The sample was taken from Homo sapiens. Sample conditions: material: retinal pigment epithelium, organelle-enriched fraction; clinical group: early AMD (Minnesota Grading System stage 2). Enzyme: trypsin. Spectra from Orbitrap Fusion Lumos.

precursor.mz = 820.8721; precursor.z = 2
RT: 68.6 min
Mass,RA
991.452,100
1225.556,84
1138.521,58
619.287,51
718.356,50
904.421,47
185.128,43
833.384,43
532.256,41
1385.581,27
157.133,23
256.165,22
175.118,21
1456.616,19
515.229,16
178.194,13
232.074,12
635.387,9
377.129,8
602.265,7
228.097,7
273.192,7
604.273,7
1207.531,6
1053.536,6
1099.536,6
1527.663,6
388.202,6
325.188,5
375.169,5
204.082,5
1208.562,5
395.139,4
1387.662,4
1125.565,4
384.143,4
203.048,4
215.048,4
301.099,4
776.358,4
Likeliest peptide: LAAC[Carbamidomethyl]SFSADVSPMER
Match probability: 99%
Other possibilities: n/a
Modifications: carbamidomethylation on C4 | Calculated mass: 1639.7334 Da | Intensity explained: 88% | Bond coverage: 12 of 14 | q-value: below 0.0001 | Species: Homo sapiens | Precursor neutral mass: 1639.730 Da | Order not shown by the fragments: P12-E14
Labelled peaks: 157.133 (a2), 175.118 (y1), 185.128 (b2), 204.082 (AC[Carbamidomethyl]-28 internal), 232.074 (AC[Carbamidomethyl] internal), 256.165 (b3), 377.129 (C[Carbamidomethyl]SF-18 internal), 395.139 (C[Carbamidomethyl]SF internal), 515.229 (y4-17), 532.256 (y4), 602.265 (y5-17), 604.273 (y11-18^2), 619.287 (y5), 718.356 (y6), 833.384 (y7), 904.421 (y8), 991.452 (y9), 1138.521 (y10), 1207.531 (y11-18), 1225.556 (y11), 1385.581 (y12), 1456.616 (y13), 1527.663 (y14)